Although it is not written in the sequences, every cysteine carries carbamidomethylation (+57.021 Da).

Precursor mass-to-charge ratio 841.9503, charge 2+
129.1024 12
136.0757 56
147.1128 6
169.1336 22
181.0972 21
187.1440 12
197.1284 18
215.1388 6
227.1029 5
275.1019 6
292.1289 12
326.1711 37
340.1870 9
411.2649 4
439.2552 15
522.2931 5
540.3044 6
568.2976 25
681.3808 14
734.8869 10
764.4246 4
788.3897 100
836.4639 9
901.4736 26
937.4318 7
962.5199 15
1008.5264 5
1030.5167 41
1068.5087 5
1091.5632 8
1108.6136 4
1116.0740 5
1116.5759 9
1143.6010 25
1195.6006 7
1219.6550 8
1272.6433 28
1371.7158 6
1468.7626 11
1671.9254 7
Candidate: TLPVEIEIPAEQTSR
Assignment confidence: 99%
Alternative assignments: nothing close
Mods: none | Elemental formula: C73H123N19O26 | Calculated mass: 1681.8887 Da | Explained intensity: 64% | Precursor neutral mass: 1681.886 Da
Marked peaks:
129.1024 12 unassigned
136.0757 56 unassigned
147.1128 6 unassigned
169.1336 22 unassigned
181.0972 21 unassigned
187.1440 12 a2
197.1284 18 b2-H2O
215.1388 6 b2
227.1029 5 unassigned
275.1019 6 unassigned
292.1289 12 unassigned
326.1711 37 internal-PVE
340.1870 9 internal-EIP
411.2649 4 b4
439.2552 15 internal-LPVE
522.2931 5 b5-H2O
540.3044 6 b5
568.2976 25 internal-PVEIE
681.3808 14 internal-PVEIEI
734.8869 10 y13²⁺
764.4246 4 b7-H2O
788.3897 100 y7
836.4639 9 unassigned
901.4736 26 y8
937.4318 7 unassigned
962.5199 15 unassigned
1008.5264 5 unassigned
1030.5167 41 y9
1068.5087 5 unassigned
1091.5632 8 unassigned
1108.6136 4 unassigned
1116.0740 5 unassigned
1116.5759 9 unassigned
1143.6010 25 y10
1195.6006 7 unassigned
1219.6550 8 unassigned
1272.6433 28 y11
1371.7158 6 y12
1468.7626 11 y13
1671.9254 7 unassigned
Likely co-fragmented peptide: YQGNDTTAPELIKEPLEYEAIK (3+), giving 147.1128: y1 | 292.1289: b2 | 962.5199: y8 | 1091.5632: y9 | 1219.6550: y10 | 1671.9254: y14

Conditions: The origin of the sample is Segatella baroniae B14. The sample: strain: B14; material: cells; medium: M2-B. The digest was prepared with trypsin. Instrument: Q Exactive HF; fragmentation: HCD.